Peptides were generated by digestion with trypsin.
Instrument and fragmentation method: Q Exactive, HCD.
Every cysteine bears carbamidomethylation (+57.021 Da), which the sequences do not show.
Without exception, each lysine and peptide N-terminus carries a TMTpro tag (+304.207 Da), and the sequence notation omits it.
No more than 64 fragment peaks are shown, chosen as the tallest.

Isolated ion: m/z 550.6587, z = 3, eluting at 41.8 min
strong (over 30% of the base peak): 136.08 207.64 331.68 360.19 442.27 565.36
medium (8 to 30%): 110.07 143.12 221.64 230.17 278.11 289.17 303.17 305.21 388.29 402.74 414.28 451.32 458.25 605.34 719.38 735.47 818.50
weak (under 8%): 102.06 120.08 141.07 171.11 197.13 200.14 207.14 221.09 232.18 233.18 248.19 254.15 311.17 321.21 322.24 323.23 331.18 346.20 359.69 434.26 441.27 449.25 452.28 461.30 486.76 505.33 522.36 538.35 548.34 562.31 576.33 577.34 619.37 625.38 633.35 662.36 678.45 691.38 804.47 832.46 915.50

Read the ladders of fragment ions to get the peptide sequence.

The precursor at m/z 550.6587, charge 3+, has a neutral mass of 1648.954 Da.

y ladder as read from the C-terminus, with water plus a proton (19.018) as the base:
y1 451.32: +432.30 = K(+304.21)
y2 565.36: +114.04 = N
y3 678.45: +113.09 = L/I
y4 735.47: +57.02 = G
y5 818.50: +83.03 = T(-18.01)
Step from the final y ion to the whole peptide (MH+): 831.46 = unidentified residues

b series from the N-terminal end, starting value H+ (1.007):
b1 442.27: +441.26 = H with the terminal +304.21
b2 605.34: +163.07 = Y
b3 662.36: +57.02 = G
b4 719.38: +57.02 = G
b5 832.46: +113.08 = L/I
b6 915.50: +83.04 = T(-18.01)

The peptide matched here is HYGGLT[-18.0106]GLNK; its mass is calculated as 1648.955 Da. The ladders do not distinguish L from I.

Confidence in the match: 90%
Matched peaks:
451.32 y1
565.36 y2
678.45 y3
735.47 y4
818.50 y5
442.27 b1
221.64 b1^2
605.34 b2
303.17 b2^2
662.36 b3
331.68 b3^2
719.38 b4
360.19 b4^2
832.46 b5
915.50 b6
458.25 b6^2
486.76 b7^2
548.34 y2-NH3
449.25 b6-H2O^2
414.28 a1
577.34 a2
691.38 a4
804.47 a5
141.07 int. T[-18.0106]G
143.12 int. GL-CO
171.11 int. GL
197.13 int. LT[-18.0106]
221.09 int. YG
254.15 int. GLT[-18.0106]
278.11 int. YGG
311.17 int. GGLT[-18.0106]
110.07 imm(H)
136.08 imm(Y)
305.21 whole tag